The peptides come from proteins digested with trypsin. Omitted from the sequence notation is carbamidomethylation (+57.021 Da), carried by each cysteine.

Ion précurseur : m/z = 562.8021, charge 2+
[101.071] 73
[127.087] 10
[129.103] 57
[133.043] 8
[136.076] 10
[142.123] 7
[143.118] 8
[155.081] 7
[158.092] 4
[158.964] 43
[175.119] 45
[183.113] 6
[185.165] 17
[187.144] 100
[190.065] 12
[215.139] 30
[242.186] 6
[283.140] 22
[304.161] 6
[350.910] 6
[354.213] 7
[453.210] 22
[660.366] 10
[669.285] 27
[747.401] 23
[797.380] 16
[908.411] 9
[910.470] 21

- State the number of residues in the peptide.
  Length: 9 residues.

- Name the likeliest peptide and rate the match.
    TILKTDYDR [0.99]

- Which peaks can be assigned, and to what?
  Y immonium = 136.076; y1-NH3 = 158.092; y1 = 175.119; a2 = 187.144; b2 = 215.139; int LK = 242.186; y3 = 453.210; y5 = 669.285; y6 = 797.380; y7 = 910.470

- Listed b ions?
  b2.

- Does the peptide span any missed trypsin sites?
  1 missed, following K4.

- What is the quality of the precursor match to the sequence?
  The calculated value is m/z 562.8009, and the resulting error is +2.1 ppm.